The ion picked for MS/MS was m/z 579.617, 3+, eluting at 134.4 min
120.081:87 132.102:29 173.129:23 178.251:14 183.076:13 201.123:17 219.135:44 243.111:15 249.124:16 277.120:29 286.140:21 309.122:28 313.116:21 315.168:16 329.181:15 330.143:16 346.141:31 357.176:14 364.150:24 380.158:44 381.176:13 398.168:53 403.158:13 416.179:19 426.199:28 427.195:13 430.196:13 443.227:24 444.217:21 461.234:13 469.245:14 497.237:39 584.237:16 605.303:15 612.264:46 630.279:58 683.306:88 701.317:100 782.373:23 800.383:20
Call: EAGSAVDAVFESIQNSL, probable, 90%
Calculated mass: 1735.8265 Da | Matched intensity: 78% | Cleavages seen: 7 of 16 | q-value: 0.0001 | Precursor neutral mass: 1735.829 Da | Specificity: one end was not made by the enzyme
Annotated peaks:
120.081 → Imm-F
132.102 → y1
183.076 → b2-H2O
201.123 → y2-H2O
219.135 → y2
243.111 → internal QN
249.124 → internal FE-CO
277.120 → internal FE
286.140 → internal AVD
315.168 → y3-H2O
329.181 → internal SIQ
330.143 → internal QNS
346.141 → internal FES-H2O
357.176 → internal AVDA
364.150 → internal FES
398.168 → b5-H2O
416.179 → b5
443.227 → y4-H2O
444.217 → y4-NH3
461.234 → y4
497.237 → b6-H2O
612.264 → b7-H2O
630.279 → b7
683.306 → b8-H2O
701.317 → b8
782.373 → b9-H2O
800.383 → b9

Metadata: Origin (species): Staphylococcus aureus. enzyme=trypsin. Mass spectrometer: Orbitrap Fusion Lumos.